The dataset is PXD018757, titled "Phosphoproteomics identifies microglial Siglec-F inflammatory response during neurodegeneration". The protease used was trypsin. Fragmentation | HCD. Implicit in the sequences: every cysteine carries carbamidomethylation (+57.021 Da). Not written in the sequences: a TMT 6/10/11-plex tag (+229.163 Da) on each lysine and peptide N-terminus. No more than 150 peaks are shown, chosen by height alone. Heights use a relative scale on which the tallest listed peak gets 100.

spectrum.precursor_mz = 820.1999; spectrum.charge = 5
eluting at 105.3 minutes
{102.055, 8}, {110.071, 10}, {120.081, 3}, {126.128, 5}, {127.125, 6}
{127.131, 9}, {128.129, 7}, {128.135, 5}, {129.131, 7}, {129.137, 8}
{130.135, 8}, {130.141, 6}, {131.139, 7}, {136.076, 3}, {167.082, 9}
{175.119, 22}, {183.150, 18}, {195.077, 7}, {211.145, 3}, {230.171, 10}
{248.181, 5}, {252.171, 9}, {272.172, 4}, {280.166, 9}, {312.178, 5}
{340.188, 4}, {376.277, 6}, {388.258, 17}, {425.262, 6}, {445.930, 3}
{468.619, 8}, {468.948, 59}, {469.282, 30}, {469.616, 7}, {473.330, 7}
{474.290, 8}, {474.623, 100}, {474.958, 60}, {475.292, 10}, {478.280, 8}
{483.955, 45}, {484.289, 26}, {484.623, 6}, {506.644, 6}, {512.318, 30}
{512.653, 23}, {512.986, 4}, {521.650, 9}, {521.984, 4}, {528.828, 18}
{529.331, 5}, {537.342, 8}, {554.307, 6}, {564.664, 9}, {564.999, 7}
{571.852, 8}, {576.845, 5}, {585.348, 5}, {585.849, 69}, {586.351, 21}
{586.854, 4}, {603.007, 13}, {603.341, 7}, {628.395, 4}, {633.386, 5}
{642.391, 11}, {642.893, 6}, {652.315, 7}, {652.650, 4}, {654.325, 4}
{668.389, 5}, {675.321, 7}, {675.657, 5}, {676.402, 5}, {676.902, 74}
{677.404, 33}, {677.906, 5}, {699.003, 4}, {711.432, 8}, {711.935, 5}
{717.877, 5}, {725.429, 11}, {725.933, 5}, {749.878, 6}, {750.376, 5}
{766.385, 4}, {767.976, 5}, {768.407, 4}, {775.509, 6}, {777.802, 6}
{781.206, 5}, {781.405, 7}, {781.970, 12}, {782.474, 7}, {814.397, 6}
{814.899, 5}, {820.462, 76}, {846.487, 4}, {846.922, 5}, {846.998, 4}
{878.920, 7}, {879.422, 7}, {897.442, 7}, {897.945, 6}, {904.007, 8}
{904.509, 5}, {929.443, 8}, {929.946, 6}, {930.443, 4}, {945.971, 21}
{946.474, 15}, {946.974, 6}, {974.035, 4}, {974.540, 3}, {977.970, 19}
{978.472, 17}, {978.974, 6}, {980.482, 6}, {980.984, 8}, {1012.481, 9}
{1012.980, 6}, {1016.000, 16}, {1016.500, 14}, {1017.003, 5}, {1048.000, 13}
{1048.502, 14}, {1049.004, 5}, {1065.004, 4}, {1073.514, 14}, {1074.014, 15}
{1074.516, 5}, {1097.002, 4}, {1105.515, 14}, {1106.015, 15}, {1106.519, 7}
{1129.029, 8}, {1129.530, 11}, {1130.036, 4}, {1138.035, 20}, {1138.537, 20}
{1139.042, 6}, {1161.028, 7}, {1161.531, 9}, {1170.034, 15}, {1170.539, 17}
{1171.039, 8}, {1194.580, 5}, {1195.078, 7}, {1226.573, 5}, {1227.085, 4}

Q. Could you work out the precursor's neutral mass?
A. Using (m/z − 1.00728) × 5, the mass is 4095.963 Da.

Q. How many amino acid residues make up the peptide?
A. 31 residues in total.

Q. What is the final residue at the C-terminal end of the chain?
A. That is arginine (R).

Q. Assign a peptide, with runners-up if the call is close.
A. SKTPPSNLS[Phospho]PIEDAS[Phospho]PTEELRQAAEM[Oxidation]EELHR
ID confidence: fairly high
Lower-ranked matches: SKTPPS[Phospho]NLSPIEDAS[Phospho]PTEELRQAAEM[Oxidation]EELHR - very low
Same sequence; the site is what is uncertain.

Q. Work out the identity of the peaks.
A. 102.06 is immonium E, 110.07 is immonium H, 126.13 is reporter, 127.13 is reporter, 127.13 is reporter, 128.13 is reporter, 128.14 is reporter, 129.13 is reporter, 129.14 is reporter, 130.14 is reporter, 130.14 is reporter, 131.14 is reporter, 175.12 is y1, 230.17 is cleaved tag, 312.18 is y2, 340.19 is internal PIE, 388.26 is b3^2, 425.26 is y3, 528.83 is b6^2, 529.33 is b6^2 iso1, 554.31 is y4, 576.85 is b7-H2O^2, 585.85 is b7^2, 586.35 is b7^2 iso1, 586.85 is b7^2 iso2, 633.39 is b8-H2O^2, 642.39 is b8^2, 642.89 is b8^2 iso1, 652.32 is y16^3, 652.65 is y16^3 iso1, 676.90 is b9-H3PO4^2, 677.40 is b9-H3PO4^2 iso1, 677.91 is b9-H3PO4^2 iso2, 717.88 is y12-CH4SO^2, 725.43 is b10-H3PO4^2, 725.93 is b10-H3PO4^2 iso1, 749.88 is y12^2, 750.38 is y12^2 iso1, 766.39 is y6-CH4SO, 775.51 is b3, 781.97 is b11-H3PO4^2, 782.47 is b11-H3PO4^2 iso1, 814.40 is y13^2, 814.90 is y13^2 iso1, 846.49 is b12-H3PO4^2, 846.92 is y14-CH4SO^2, 878.92 is y14^2, 879.42 is y14^2 iso1, 897.44 is y15-CH4SO^2, 897.95 is y15-CH4SO^2 iso1, 904.01 is b13-H3PO4^2, 904.51 is b13-H3PO4^2 iso1, 929.44 is y15^2, 929.95 is y15^2 iso1, 930.44 is y15^2 iso2, 945.97 is y16-CH4SO^2, 946.47 is y16-CH4SO^2 iso1, 946.97 is y16-CH4SO^2 iso2, 977.97 is y16^2, 978.47 is y16^2 iso1, 978.97 is y16^2 iso2, 1012.48 is y17-H3PO4^2, 1012.98 is y17-H3PO4^2 iso1, 1048.00 is y18-H3PO4^2, 1048.50 is y18-H3PO4^2 iso1, 1049.00 is y18-H3PO4^2 iso2, 1105.52 is y19-H3PO4^2, 1106.02 is y19-H3PO4^2 iso1, 1106.52 is y19-H3PO4^2 iso2, 1170.03 is y20-H3PO4^2, 1170.54 is y20-H3PO4^2 iso1, 1171.04 is y20-H3PO4^2 iso2, 1226.57 is b18-H2O^2, 1227.09 is b18-H2O^2 iso1

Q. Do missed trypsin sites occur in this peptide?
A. Uncut after K2 and R21; total 2.

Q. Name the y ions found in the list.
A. y1, y2, y3, y4, y12, y13, y14, y15 and y16.